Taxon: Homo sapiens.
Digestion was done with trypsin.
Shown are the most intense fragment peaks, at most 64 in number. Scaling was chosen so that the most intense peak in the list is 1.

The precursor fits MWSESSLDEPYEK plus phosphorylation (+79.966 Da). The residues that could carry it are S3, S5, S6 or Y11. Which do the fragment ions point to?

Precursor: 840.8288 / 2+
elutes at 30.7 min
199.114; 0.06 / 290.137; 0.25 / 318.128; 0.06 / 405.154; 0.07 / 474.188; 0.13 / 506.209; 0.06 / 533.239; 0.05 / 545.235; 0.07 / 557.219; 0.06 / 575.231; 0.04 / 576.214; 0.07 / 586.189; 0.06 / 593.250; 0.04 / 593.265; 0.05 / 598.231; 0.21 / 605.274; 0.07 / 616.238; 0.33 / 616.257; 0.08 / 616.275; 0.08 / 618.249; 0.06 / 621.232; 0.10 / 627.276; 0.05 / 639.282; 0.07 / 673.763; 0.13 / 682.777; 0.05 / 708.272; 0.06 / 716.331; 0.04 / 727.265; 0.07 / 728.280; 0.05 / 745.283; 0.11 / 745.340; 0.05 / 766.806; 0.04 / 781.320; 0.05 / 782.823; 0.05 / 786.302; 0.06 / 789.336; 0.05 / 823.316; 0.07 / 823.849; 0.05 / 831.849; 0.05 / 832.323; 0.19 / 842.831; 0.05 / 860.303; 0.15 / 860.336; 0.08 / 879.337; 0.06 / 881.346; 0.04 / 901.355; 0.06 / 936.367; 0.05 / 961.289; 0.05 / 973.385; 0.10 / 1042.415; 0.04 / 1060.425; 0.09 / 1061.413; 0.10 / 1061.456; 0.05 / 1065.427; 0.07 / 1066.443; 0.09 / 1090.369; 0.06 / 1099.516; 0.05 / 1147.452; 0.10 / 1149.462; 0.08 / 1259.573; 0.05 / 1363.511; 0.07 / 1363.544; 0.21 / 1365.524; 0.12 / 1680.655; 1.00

Y11, not S6, is consistent with y4+ at 616.238, y5+ at 745.283 and y6+ at 860.303. The site that agrees with y4+ at 616.238, y5+ at 745.283 and y6+ at 860.303 is Y11 and not S5. The evidence from y4+ at 616.238, y5+ at 745.283 and y6+ at 860.303 fits Y11 and not S3. The site of modification is Y11; the peptide is MWSESSLDEPY(ph)EK.

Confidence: 99%
Assignments:
290.137	a2+
318.128	b2+
405.154	b3+
598.231	y4-H2O+
616.238	y4+
621.232	b5+
673.763	y11-NH3++
708.272	b6+
727.265	y5-H2O+
745.283	y5+
766.806	y12-NH3++
832.323	precursor-NH3++
860.303	y6+
936.367	b8+
973.385	y7+
1042.415	y8-H2O+
1060.425	y8+
1065.427	b9+
1147.452	y9+
1363.544	y11+
1680.655	precursor+